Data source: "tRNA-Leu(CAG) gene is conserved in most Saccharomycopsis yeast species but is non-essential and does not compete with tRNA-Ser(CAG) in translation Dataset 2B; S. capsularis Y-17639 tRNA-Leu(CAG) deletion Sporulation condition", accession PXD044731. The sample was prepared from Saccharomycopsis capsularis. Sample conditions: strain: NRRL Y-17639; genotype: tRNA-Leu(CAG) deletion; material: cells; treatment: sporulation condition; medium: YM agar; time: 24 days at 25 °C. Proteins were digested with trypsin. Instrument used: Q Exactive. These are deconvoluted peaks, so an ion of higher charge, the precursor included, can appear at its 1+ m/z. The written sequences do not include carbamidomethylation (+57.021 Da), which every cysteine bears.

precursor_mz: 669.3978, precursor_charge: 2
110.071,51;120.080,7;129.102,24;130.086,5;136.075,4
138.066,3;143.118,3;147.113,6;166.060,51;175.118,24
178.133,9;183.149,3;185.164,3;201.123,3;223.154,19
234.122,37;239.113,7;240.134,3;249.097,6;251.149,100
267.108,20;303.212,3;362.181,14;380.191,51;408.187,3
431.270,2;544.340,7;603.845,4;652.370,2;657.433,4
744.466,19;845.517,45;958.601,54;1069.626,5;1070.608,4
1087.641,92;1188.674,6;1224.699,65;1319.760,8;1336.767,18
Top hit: IHELTSLIQKR
Reliability: near certain, 99%
Mods: none
Molecular formula: C59H104N18O17
Error: -1.2 ppm
Bond coverage: 9 of 10
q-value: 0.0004
What each peak is: {"imm H": 110.071, "y1": 175.118, "int SL": 201.123, "a2": 223.154, "int HE-CO": 239.113, "int HE-H2O": 249.097, "b2": 251.149, "int HE": 267.108, "y2": 303.212, "b3-H2O": 362.181, "b3": 380.191, "y3": 431.270, "y10-H2O²⁺": 603.845, "y5": 657.433, "y6": 744.466, "y7": 845.517, "y8": 958.601, "y9-H2O": 1069.626, "y9-NH3": 1070.608, "y9": 1087.641, "y10": 1224.699}